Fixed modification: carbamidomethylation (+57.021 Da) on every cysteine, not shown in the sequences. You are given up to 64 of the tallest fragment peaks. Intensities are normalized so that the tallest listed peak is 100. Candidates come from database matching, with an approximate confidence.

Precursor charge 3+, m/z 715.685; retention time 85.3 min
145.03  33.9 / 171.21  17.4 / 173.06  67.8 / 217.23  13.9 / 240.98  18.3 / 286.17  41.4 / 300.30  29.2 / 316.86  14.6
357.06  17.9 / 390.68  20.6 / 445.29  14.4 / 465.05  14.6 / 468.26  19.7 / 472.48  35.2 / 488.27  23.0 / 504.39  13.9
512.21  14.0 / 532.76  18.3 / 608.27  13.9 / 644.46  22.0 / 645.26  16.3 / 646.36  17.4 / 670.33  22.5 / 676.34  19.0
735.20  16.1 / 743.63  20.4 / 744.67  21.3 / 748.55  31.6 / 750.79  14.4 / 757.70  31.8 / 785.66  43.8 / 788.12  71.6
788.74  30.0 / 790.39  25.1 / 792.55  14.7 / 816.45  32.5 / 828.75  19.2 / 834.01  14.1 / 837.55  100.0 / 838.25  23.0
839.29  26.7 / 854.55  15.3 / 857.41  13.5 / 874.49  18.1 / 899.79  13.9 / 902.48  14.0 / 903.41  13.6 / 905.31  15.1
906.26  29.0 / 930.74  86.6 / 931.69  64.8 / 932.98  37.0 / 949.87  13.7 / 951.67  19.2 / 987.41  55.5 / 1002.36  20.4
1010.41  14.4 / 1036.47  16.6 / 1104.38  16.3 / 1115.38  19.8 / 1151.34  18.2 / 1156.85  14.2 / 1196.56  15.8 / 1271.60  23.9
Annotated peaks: 145.03 -> a2, 173.06 -> b2, 286.17 -> b3, 468.26 -> y12^3+, 488.27 -> y4, 644.46 -> y11^2+, 676.34 -> y6, 735.20 -> b13^2+, 785.66 -> b14^2+, 788.12 -> y14^2+, 790.39 -> y7, 837.55 -> y15^2+, 905.31 -> y8, 930.74 -> y16^2+, 987.41 -> y17^2+, 1036.47 -> y9
Best match: TALWVATDHNMDNTSTVLR
P(correct): 0.99
Mods: none
Backbone bonds with an ion: 12 of 18
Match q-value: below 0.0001
Precursor neutral mass: 2144.033 Da
Order not shown by the fragments: T1-A2, A6-T7, H9-N10, T16-R19

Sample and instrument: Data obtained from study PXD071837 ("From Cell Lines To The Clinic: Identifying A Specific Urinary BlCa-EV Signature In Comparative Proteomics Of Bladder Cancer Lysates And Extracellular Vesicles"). Species: Homo sapiens. Enzymatic digestion was performed using trypsin. The measurements used Orbitrap Eclipse as the mass spectrometer and HCD for fragmentation. Expect fragment mass errors of up to 0.5 m/z.